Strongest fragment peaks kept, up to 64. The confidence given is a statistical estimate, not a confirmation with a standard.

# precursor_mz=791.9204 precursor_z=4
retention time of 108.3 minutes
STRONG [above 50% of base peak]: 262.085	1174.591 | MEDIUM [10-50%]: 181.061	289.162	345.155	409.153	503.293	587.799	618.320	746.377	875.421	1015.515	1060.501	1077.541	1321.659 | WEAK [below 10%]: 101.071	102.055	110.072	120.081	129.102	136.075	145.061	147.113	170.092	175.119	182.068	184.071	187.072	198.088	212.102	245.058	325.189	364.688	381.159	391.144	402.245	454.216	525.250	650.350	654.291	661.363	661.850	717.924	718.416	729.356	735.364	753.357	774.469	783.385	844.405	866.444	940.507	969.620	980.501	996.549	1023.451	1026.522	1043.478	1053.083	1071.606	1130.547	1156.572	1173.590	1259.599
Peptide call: GSGENLAAWHPIKPHGILILGQEQDTLGGR
Probability: 0.90
Alternative assignments: none found
PTMs: none
Calculated monoisotopic mass: 3163.6527 Da
Matched intensity: 23%
Cleavages seen: 11 of 29
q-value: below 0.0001
Explained peaks: [(175.119, "y1+ +R"), (289.162, "y3+ +GG"), (402.245, "y4+ +L"), (503.293, "y5+ +T"), (618.320, "y6+ +D"), (746.377, "y7+ +Q"), (875.421, "y8+ +E"), (1060.501, "y10+ +GQ"), (1173.590, "y11+ +L"), (1071.606, "y20++"), (145.061, "b2+ +GS"), (996.549, "b19++"), (1053.083, "b20++ +L"), (729.356, "y7-NH3+"), (364.688, "y7-H2O++"), (1043.478, "y10-NH3+"), (184.071, "b3-H2O+"), (101.071, "immonium Q"), (102.055, "immonium E"), (110.072, "immonium H")]

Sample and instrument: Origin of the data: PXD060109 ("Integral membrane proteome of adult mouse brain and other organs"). The sample derives from Mus musculus. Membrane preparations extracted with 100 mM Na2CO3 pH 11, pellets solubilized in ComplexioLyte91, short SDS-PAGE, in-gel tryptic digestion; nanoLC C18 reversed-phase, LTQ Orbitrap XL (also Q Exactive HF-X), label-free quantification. Sample details: genotype: wild type; material: forebrain; extract: integral membrane fraction (carbonate-extracted); time: adult. Proteins were subjected to digestion with trypsin.